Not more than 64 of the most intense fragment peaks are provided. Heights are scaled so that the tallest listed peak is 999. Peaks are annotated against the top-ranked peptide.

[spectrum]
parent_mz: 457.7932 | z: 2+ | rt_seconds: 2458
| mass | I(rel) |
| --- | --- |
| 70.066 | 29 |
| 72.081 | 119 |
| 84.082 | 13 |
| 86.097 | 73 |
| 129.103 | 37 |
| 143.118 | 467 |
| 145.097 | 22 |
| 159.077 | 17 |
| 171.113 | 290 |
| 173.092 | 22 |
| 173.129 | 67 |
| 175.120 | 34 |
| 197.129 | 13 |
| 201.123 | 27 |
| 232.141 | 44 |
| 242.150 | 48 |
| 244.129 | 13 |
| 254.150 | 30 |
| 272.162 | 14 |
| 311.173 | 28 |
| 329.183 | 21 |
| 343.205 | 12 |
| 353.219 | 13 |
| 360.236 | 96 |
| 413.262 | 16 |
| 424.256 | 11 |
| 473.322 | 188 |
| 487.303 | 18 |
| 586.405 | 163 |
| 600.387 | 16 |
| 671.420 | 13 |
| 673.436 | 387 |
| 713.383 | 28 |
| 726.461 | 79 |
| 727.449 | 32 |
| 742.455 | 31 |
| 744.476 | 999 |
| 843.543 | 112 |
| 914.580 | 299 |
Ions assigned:
y1: 175.12
y2: 232.14
y3: 360.24
y4: 473.32
y5: 586.41
y6: 673.44
y7: 744.48
y8: 843.54
b2: 171.11
b3: 242.15
b4: 329.18
y7-H2O: 726.46
y7-NH3: 727.45
b4-H2O: 311.17
b5-H2O: 424.26
a2: 143.12
precursor: 914.58
int AS: 159.08
int SL-CO: 173.13
int SL: 201.12
int ASL-H2O: 254.15
int ASL: 272.16
imm V: 72.08
imm K-NH3: 84.08
imm L/I: 86.10
Proposed peptide: AVASLLKGR
Conf.: confident
PTMs: none | Mass error: +1.0 ppm | Backbone bonds with an ion: 8 of 8 | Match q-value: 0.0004 | Protein: G-protein coupled receptor 143 (GPR143, P51810) | Protein positions: 219-227

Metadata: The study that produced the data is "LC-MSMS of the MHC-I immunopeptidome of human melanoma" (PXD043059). The sample material stems from Homo sapiens. Proteolytic digestion was not part of the sample preparation. Instrument: orbitrap.